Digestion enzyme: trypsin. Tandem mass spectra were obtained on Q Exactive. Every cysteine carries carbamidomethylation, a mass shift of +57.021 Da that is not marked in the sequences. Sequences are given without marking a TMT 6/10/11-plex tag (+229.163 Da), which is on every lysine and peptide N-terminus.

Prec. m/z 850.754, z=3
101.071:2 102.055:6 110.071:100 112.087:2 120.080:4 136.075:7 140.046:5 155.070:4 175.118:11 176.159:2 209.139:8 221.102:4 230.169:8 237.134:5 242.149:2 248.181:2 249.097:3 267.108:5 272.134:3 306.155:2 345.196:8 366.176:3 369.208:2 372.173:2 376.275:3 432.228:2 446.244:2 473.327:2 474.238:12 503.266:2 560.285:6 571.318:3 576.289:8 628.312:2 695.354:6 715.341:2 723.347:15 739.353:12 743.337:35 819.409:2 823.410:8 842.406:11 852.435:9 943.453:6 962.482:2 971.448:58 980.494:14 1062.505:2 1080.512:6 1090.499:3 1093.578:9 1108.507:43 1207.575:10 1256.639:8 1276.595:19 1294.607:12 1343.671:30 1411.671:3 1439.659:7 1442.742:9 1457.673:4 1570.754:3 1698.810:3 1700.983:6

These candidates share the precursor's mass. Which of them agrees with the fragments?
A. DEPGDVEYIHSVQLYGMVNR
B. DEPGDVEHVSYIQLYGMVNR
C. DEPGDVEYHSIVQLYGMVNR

Which one? B, DEPGDVEHVSYIQLYGMVNR. Matched b and y ions stand at 13 for A, 21 for B and 13 for C.

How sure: high
Assigned peaks: 101.07 -> immonium Q, 102.06 -> immonium E, 110.07 -> immonium H, 112.09 -> immonium R-NH3, 136.08 -> immonium Y, 175.12 -> y1, 209.14 -> HV-CO internal, 230.17 -> tag ion, 237.13 -> HV internal, 242.15 -> IQ internal, 249.10 -> EH-H2O internal, 267.11 -> EH internal, 272.13 -> y2-NH3, 345.20 -> b1, 366.18 -> VEH internal, 446.24 -> a2, 474.24 -> b2, 576.29 -> y5, 628.31 -> b4, 715.34 -> a5, 739.35 -> y6, 743.34 -> b5, 842.41 -> b6, 852.44 -> y7, 943.45 -> a7, 971.45 -> b7, 980.49 -> y8, 1080.51 -> a8, 1090.50 -> b8-H2O, 1093.58 -> y9, 1108.51 -> b8, 1207.58 -> b9, 1256.64 -> y10, 1276.60 -> b10-H2O, 1294.61 -> b10, 1343.67 -> y11, 1439.66 -> b11-H2O, 1442.74 -> y12, 1457.67 -> b11, 1570.75 -> b12, 1698.81 -> b13